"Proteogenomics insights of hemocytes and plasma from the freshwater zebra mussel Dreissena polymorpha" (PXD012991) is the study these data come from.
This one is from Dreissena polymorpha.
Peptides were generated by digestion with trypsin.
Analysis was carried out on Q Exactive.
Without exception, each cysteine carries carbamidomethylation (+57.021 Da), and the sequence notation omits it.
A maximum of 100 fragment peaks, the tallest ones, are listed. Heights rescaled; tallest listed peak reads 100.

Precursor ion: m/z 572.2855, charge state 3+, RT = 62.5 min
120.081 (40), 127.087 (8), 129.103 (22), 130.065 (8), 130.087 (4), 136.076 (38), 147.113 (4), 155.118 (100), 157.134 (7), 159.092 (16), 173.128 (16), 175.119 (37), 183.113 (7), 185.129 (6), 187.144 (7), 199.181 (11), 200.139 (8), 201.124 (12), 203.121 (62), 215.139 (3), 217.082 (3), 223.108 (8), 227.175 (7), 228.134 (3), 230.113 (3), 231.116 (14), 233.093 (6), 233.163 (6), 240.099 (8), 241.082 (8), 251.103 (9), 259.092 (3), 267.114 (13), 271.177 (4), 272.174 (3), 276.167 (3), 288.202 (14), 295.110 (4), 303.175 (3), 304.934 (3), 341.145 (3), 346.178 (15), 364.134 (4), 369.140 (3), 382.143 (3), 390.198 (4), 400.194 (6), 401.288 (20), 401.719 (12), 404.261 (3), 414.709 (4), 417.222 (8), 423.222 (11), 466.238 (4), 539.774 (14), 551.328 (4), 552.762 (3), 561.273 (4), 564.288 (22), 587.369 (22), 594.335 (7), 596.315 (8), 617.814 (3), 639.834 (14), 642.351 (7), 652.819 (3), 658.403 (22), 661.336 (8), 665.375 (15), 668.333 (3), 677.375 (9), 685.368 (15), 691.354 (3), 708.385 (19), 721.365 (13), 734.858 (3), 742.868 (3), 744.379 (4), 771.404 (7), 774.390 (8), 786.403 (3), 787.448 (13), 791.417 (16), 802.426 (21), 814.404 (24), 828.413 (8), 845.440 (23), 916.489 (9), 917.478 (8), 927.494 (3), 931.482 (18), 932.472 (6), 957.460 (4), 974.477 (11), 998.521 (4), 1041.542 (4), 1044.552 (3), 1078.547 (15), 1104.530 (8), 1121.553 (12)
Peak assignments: no assignments
Rank 1: unassigned